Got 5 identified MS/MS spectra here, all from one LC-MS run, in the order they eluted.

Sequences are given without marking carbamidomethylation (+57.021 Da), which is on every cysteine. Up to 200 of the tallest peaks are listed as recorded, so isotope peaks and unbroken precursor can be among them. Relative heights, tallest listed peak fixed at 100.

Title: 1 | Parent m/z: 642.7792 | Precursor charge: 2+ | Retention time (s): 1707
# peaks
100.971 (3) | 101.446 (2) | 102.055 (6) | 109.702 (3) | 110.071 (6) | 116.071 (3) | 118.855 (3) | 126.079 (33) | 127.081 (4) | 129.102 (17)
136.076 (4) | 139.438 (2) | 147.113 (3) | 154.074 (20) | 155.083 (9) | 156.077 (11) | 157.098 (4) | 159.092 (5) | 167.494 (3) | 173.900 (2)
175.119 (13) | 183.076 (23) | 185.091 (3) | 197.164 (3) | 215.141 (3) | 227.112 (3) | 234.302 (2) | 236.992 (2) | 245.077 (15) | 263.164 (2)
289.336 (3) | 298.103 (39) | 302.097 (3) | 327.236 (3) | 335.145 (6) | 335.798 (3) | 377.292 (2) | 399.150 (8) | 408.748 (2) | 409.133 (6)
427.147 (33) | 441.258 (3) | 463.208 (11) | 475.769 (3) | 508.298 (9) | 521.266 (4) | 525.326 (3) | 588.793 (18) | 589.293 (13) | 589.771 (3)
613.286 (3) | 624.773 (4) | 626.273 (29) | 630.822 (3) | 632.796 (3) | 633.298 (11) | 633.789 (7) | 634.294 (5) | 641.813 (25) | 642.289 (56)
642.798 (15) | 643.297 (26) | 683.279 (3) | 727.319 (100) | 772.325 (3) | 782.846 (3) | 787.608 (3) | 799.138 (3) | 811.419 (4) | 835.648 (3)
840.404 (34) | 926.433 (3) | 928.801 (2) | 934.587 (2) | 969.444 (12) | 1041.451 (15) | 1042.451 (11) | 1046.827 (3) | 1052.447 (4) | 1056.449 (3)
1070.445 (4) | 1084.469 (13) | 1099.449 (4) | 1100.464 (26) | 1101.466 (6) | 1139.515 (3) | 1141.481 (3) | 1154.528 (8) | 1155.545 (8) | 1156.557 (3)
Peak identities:
175.119 → y1 +R
335.145 → y2 +C
463.208 → y3 +Q
626.273 → y4 +Y
727.319 → y5 +T
840.404 → y6 +I
969.444 → y7 +E
1084.469 → y8 +D
1141.481 → y9 +G
183.076 → b2-H2O
298.103 → b3-H2O
427.147 → b4-H2O
116.071 → a1
215.141 → int. IT
245.077 → int. DE
302.097 → int. GDE
102.055 → Imm-E
136.076 → Imm-Y
Matches: {"[Acetyl]-TGDEITYQCR": "99%"}
Bonds covered: 9 of 9

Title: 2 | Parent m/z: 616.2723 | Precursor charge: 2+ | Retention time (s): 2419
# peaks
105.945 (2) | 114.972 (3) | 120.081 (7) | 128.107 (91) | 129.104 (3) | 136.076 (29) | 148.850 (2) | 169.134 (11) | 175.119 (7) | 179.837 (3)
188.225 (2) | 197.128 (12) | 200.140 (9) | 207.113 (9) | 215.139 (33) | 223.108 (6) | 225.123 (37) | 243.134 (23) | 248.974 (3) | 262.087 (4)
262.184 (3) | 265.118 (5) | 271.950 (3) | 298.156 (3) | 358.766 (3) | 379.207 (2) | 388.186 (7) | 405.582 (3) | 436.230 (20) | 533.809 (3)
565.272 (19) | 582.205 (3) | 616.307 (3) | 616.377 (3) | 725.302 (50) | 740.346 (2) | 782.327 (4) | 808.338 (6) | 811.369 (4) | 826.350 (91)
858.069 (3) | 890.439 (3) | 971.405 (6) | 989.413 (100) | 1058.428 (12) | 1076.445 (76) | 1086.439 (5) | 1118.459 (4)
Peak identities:
175.119 → y1 +R
379.207 → y3 +GF
436.230 → y4 +G
565.272 → y5 +E
725.302 → y6 +C
826.350 → y7 +T
989.413 → y8 +Y
1076.445 → y9 +S
243.134 → b2 +[Acetyl]-LS
808.338 → y7-H2O
971.405 → y8-H2O
1058.428 → y9-H2O
225.123 → b2-H2O
388.186 → b3-H2O
128.107 → a1
215.139 → a2
262.087 → int. TC
265.118 → int. YT
120.081 → Imm-F
136.076 → Imm-Y
Matches: {"[Acetyl]-LSYTCEGGFR": "99%"}
Bonds covered: 8 of 9

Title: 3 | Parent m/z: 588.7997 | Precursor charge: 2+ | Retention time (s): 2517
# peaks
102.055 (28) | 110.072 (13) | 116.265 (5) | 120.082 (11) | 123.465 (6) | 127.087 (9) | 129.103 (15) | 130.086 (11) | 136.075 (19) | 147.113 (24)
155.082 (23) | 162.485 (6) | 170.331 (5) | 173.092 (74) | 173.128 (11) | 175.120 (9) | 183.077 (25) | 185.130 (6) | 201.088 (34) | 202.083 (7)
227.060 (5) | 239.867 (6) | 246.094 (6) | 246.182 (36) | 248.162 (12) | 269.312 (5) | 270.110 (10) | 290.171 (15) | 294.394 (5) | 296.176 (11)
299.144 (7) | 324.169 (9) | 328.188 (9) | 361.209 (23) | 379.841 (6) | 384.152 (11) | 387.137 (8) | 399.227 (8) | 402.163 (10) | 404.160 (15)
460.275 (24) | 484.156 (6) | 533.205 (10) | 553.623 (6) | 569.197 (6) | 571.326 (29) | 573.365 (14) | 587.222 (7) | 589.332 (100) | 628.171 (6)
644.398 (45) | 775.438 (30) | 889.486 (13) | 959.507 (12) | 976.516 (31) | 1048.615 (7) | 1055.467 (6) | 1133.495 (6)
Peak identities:
147.113 → y1 +K
246.182 → y2 +V
361.209 → y3 +D
460.275 → y4 +V
573.365 → y5 +I
644.398 → y6 +A
775.438 → y7 +M
889.486 → y8 +N
976.516 → y9 +S
201.088 → b2 +[Acetyl]-SA
402.163 → b4 +SN
533.205 → b5 +M
129.103 → y1-H2O
130.086 → y1-NH3
183.077 → b2-H2O
270.110 → b3-H2O
384.152 → b4-H2O
102.055 → a1
173.092 → a2
185.130 → int. AI
202.083 → int. SN
328.188 → int. IVD
399.227 → int. AIVD
404.160 → int. ASNM
Matches: {"[Acetyl]-SASNMAIVDVK": "99%"}
Bonds covered: 9 of 10

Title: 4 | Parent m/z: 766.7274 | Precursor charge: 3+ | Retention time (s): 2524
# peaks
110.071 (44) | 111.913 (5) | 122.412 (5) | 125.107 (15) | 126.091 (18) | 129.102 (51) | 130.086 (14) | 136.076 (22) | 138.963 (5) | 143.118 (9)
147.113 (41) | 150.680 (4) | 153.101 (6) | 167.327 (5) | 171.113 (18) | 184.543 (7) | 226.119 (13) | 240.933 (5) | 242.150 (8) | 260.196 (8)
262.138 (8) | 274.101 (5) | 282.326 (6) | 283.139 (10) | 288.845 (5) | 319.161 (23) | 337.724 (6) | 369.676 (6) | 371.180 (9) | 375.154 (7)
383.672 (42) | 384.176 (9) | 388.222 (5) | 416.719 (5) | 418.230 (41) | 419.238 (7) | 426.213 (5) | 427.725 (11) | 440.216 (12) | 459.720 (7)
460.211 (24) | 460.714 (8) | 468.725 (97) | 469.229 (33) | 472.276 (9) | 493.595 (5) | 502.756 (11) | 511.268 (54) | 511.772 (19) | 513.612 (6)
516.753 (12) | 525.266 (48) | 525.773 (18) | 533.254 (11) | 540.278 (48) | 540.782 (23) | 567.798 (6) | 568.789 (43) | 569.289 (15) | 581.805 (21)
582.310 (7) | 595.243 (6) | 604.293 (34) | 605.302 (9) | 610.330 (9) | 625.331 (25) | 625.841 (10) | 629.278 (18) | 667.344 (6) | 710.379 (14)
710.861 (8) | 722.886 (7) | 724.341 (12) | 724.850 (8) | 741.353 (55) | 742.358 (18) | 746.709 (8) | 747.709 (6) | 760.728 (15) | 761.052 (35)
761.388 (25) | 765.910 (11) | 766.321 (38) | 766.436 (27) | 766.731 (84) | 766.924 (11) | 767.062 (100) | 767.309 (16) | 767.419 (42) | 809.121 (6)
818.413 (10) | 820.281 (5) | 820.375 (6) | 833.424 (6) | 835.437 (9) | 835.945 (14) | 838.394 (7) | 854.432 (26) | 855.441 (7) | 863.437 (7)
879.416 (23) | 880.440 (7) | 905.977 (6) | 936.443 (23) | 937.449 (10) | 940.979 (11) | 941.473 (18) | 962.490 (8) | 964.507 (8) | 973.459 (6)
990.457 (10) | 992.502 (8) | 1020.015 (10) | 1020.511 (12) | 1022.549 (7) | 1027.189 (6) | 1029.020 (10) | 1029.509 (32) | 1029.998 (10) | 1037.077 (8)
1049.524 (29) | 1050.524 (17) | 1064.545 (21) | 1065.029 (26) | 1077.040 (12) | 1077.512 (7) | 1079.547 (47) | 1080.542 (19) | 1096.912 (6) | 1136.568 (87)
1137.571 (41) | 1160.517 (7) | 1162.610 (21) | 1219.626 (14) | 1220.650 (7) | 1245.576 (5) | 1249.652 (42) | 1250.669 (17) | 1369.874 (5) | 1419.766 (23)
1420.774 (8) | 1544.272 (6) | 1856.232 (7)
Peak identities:
147.113 → y1 +K
262.138 → y2 +D
319.161 → y3 +G
418.230 → y4 +V
533.254 → y5 +D
604.293 → y6 +A
741.353 → y7 +H
371.180 → y7²⁺
854.432 → y8 +L
427.725 → y8²⁺
1079.547 → y10 +PQ
540.278 → y10²⁺
1136.568 → y11 +G
568.789 → y11²⁺
1249.652 → y12 +L
625.331 → y12²⁺
1419.766 → y14 +GI
710.379 → y14²⁺
964.507 → y18²⁺
1029.020 → y19²⁺ +E
1064.545 → y20²⁺ +A
171.113 → b1 +[Acetyl]-K
242.150 → b2 +A
629.278 → b5 +EEE
383.672 → b6²⁺ +H
879.416 → b7 +L
440.216 → b7²⁺
936.443 → b8 +G
468.725 → b8²⁺
1049.524 → b9 +I
525.266 → b9²⁺
1162.610 → b10 +L
581.805 → b10²⁺
1219.626 → b11 +G
940.979 → b17²⁺
129.102 → y1-H2O
130.086 → y1-NH3
1020.015 → y19-H2O²⁺
459.720 → b8-H2O²⁺
460.211 → b8-NH3²⁺
516.753 → b9-NH3²⁺
143.118 → a1
760.728 → prec-H2O³⁺
761.052 → prec-NH3³⁺
766.731 → prec³⁺
226.119 → int. PQ
283.139 → int. GPQ
110.071 → Imm-H
384.176 → b6²⁺+i
419.238 → y4+i
460.714 → b8-NH3²⁺+i
469.229 → b8²⁺+i
540.782 → y10²⁺+i
569.289 → y11²⁺+i
582.310 → b10²⁺+i
605.302 → y6+i
742.358 → y7+i
761.388 → prec-NH3³⁺+i
767.062 → prec³⁺+i
855.441 → y8+i
937.449 → b8+i
941.473 → b17²⁺+i
1020.511 → y19-H2O²⁺+i
1050.524 → b9+i
1080.542 → y10+i
1137.571 → y11+i
1420.774 → y14+i
Matches: {"[Acetyl]-KAEEEHLGILGPQLHADVGDK": "99%"}
Bonds covered: 18 of 20

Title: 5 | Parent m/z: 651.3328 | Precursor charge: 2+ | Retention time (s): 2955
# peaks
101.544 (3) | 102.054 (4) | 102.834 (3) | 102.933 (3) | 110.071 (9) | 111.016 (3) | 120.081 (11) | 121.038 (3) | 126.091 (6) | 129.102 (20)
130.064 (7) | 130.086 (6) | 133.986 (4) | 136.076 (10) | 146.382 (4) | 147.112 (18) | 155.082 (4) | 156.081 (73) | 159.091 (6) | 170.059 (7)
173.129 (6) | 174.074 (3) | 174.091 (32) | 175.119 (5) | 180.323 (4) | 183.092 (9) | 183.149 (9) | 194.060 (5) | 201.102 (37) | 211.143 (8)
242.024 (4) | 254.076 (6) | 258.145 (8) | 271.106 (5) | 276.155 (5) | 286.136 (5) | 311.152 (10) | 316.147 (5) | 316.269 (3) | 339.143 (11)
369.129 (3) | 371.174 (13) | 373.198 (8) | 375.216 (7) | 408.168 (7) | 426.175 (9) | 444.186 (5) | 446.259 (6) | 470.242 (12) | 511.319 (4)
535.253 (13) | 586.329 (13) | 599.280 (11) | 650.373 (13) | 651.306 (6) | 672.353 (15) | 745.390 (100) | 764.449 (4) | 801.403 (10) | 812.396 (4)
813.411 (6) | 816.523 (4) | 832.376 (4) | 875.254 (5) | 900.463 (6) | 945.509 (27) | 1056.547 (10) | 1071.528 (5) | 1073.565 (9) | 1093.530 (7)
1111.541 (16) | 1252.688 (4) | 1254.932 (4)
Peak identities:
147.112 → y1 +K
276.155 → y2 +E
535.253 → y4 +CV
745.390 → y6 +PL
373.198 → y6²⁺
945.509 → y8 +SI
1073.565 → y9 +Q
444.186 → b3 +[Acetyl]-WQS
129.102 → y1-H2O
130.086 → y1-NH3
258.145 → y2-H2O
1056.547 → y9-NH3
339.143 → b2-H2O
426.175 → b3-H2O
201.102 → a1
371.174 → int. PLC
470.242 → int. PLCV
102.054 → Imm-E
159.091 → Imm-W
Matches: {"[Acetyl]-WQSIPLCVEK": "99%"}
Bonds covered: 7 of 9

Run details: Source organism: Homo sapiens. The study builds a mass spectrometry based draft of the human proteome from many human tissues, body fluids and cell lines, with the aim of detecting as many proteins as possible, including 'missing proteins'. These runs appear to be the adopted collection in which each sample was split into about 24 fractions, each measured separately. Proteolysis: trypsin. The fragmentation method was HCD.